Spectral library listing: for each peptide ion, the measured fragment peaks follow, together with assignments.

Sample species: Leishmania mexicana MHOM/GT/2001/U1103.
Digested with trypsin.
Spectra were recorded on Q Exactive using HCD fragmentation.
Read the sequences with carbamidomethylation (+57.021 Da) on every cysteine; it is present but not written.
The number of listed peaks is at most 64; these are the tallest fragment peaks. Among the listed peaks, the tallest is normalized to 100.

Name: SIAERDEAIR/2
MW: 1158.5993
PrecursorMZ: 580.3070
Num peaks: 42
185.129 4 int. IA
187.143 2
201.087 6 int. AE
201.123 36 b2
201.387 2
226.118 3
262.143 3
271.176 6 y2-NH3
272.160 6 b3
288.204 5 y2
316.112 3 int. DEA
359.197 4
359.240 18 y3
380.209 17 y6²⁺
455.190 6
470.270 7 y4-H2O
472.215 4 int. AERD
480.249 12 y8²⁺
488.283 46 y4
557.304 4 b5
571.801 6
573.262 4
585.304 4 y5-H2O
600.349 11
601.256 5
603.306 17 y5
630.292 4
658.289 5
672.329 36 b6
742.383 24 y6-NH3
773.379 18 a7
785.380 5
801.374 44 b7
844.418 4 a8
871.425 30 y7-NH3
872.414 60 b8
899.455 22
905.456 5
942.464 100 y8-NH3
957.496 45 a9
985.491 23 b9
1003.506 14
Estimated probability: 99%

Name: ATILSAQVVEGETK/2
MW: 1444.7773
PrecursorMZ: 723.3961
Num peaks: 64
183.113 29
183.149 28
187.145 13
197.129 12
199.181 12
200.103 6
201.123 44
211.108 6
211.144 15
215.139 6
226.119 27
228.135 15
229.118 12
233.094 7
245.077 23
248.160 29 y2
249.160 13
261.155 13
268.165 100 b3-H2O
286.176 17 b3
287.134 21 int. SAQ
299.173 6 int. AQV
304.095 7
307.142 31
326.135 13
339.204 26
341.207 6
363.166 7
371.204 16
372.188 14
373.136 6
386.205 18 int. SAQV
389.214 13
405.144 6
434.225 39 y4
467.175 28
538.208 28
545.256 17 y5-H2O
563.264 41 y5
602.324 20
657.359 13
659.363 7
662.333 41 y6
664.374 6
681.404 23
701.274 20
715.414 13
761.401 24 y7
812.317 13
813.310 7
830.337 6
872.439 7 y8-NH3
889.449 6 y8
891.543 42
942.415 6
943.423 14
960.495 27 y9
1039.479 7
1040.471 31
1047.530 51 y10
1116.647 13
1117.668 11
1160.611 25 y11
1161.630 10
Estimated probability: 99%